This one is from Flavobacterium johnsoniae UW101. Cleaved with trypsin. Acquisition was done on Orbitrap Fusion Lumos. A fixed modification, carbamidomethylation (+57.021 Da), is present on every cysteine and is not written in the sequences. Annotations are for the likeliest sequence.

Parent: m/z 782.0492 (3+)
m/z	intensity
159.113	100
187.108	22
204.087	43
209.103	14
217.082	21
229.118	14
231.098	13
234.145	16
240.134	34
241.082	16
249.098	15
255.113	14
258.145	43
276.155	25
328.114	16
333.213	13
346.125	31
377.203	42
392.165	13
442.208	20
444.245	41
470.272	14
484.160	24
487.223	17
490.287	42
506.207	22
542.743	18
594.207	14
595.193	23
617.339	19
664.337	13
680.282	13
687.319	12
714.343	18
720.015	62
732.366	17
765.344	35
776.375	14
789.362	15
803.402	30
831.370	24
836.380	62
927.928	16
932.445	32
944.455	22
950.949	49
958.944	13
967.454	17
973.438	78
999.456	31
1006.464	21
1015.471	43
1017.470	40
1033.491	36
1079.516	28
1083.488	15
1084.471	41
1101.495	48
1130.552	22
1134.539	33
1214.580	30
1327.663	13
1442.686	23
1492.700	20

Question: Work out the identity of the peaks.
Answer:
a2	159.113
y8	973.438
y18³⁺	720.015
y7	836.380
y16²⁺	950.949
y9	1101.495
y17²⁺	1015.471
y2-H2O	258.145
y4	490.287
y3	377.203
b4	444.245
y9-NH3	1084.471
b9	1017.470
y6	765.344
b9-H2O	999.456
int ESE	346.125
y10	1214.580
y18²⁺	1079.516
y2	276.155
int HACD	484.160
y12	1442.686
b10	1130.552
b2	187.108
int ES	217.082
y17-H2O²⁺	1006.464
y9-NH3²⁺	542.743
y8²⁺	487.223
b16²⁺	927.928
int ESE-H2O	328.114
y9-H2O	1083.488
b7	789.362
precursor-NH3³⁺	776.375
int ID	229.118
int HA	209.103
int TE	231.098
y11²⁺	664.337
y11	1327.663

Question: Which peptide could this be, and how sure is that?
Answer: SVKESEEIDLIQHACDITEK - very high